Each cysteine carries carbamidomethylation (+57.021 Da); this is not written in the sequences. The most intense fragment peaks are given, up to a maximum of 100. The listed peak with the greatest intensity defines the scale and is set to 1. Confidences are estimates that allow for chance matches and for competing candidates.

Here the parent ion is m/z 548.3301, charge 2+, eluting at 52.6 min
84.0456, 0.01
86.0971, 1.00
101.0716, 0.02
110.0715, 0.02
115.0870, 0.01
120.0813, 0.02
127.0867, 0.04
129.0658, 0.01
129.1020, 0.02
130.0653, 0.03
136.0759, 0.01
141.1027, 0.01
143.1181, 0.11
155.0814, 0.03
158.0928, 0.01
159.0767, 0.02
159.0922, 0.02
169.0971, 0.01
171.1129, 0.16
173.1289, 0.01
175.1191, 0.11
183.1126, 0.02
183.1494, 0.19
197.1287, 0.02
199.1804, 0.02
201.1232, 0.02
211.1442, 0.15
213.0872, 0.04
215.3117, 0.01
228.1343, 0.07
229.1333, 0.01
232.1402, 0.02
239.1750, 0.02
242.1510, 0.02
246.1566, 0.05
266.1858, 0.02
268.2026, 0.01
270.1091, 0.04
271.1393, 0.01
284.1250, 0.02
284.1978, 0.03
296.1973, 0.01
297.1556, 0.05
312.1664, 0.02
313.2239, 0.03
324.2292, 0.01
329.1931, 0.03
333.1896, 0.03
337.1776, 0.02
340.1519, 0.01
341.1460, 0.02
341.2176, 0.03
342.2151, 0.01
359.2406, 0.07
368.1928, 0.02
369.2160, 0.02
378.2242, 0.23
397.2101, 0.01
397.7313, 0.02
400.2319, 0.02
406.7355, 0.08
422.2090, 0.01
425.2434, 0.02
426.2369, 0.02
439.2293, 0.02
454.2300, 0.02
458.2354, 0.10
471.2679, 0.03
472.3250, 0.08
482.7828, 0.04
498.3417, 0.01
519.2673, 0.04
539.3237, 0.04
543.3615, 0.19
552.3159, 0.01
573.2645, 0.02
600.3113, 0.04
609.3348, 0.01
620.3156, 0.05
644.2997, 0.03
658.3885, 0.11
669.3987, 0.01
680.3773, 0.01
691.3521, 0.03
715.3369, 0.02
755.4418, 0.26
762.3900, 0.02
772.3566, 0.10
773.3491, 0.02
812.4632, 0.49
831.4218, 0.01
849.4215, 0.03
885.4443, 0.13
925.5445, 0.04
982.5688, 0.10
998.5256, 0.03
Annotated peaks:
mz,ion
86.0971,immonium L/I
127.0867,int(GP-CO)
143.1181,a2+
155.0814,int(GP)
158.0928,y1-NH3+
171.1129,b2+
175.1191,y1+
213.0872,int(PD)
228.1343,int(GLG)
246.1566,y2+
266.1858,b3-H2O+
270.1091,int(GPD)
284.1250,int(PDA)
284.1978,b3+
313.2239,a4+
341.1460,int(GPDA)
341.2176,b4+
342.2151,y3-NH3+
359.2406,y3+
369.2160,y7-H2O++
378.2242,y7++
397.2101,int(PDAL)
397.7313,y8-H2O++
406.7355,y8++
472.3250,y4+
482.7828,y10-H2O++
539.3237,prec-H2O++
543.3615,y5+
658.3885,y6+
755.4418,y7+
812.4632,y8+
925.5445,y9+
982.5688,y10+
Top candidate: LGLGPDALLAR
Confidence in the match: very strong
Formula: C49H86N14O14 | Precursor mass error: +0.8 ppm | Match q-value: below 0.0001 | Measured neutral mass: 1094.646 Da | Stretches of unproven order: none

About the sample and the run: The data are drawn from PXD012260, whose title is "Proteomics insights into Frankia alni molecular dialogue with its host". The material is from Frankia alni ACN14a. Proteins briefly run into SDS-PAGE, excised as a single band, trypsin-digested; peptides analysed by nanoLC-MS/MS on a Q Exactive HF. Sample conditions: strain: ACN14a. Proteolytic enzyme: trypsin.